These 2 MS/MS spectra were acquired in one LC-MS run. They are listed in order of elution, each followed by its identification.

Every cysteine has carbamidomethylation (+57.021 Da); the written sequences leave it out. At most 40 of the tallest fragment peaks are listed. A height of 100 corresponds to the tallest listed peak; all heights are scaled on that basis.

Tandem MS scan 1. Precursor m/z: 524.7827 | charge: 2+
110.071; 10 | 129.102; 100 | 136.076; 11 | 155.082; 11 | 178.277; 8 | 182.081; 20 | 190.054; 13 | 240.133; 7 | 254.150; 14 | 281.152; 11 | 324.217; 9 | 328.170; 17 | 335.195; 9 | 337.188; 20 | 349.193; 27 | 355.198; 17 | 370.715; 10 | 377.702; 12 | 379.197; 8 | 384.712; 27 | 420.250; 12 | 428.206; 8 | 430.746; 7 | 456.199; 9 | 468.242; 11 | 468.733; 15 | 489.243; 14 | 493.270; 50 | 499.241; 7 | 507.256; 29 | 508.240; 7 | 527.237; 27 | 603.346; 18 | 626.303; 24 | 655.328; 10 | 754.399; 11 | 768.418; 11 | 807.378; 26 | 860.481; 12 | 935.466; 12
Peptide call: IKGNFHAVY
Est. probability: 0.98
Calculated mass: 1047.5502 Da
Mass error: +0.7 ppm
Protein's organism: Homo sapiens
Order not fixed by the main ion series: G3-F5
Peaks accounted for:
110.071,imm H
136.076,imm Y
182.081,y1
281.152,y2
349.193,b6(2+)
384.712,b7(2+)
456.199,int. GNFH
468.242,y8(2+)
489.243,y4
768.418,b7
807.378,y7
935.466,y8

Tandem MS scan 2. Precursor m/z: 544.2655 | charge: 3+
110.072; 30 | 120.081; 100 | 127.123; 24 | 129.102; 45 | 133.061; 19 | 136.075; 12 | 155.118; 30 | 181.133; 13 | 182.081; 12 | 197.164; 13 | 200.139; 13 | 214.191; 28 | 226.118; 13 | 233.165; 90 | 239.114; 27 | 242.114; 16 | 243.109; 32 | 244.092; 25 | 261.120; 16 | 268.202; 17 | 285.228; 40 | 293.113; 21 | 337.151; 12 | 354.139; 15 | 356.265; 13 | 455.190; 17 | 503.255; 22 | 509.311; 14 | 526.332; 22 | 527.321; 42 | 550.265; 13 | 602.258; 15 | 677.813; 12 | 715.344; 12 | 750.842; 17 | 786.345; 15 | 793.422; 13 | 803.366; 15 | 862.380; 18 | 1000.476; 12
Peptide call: LFDTHTLGNENKQN
Est. probability: 0.90
Calculated mass: 1629.7747 Da
Mass error: -0.0 ppm
Protein's organism: Homo sapiens
Order not fixed by the main ion series: L1-T6, G8-E10, N11-K12
Peaks accounted for:
110.072,imm H
120.081,imm F
133.061,y1
233.165,a2
243.109,y2-H2O
244.092,y2-NH3
261.120,y2
354.139,int. DTH
455.190,int. DTHT
503.255,y4
715.344,b6
750.842,y13-NH3(2+)
786.345,y7-NH3
803.366,y7
1000.476,y9-NH3

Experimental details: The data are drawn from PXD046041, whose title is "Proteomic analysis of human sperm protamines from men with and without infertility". Sample organism: Homo sapiens. Sample details: material: sperm; extract: acid-extracted protamines, gel bands of protamine 1 and 2. Proteolytic enzyme: chymotrypsin. Instrument = Orbitrap Fusion Lumos.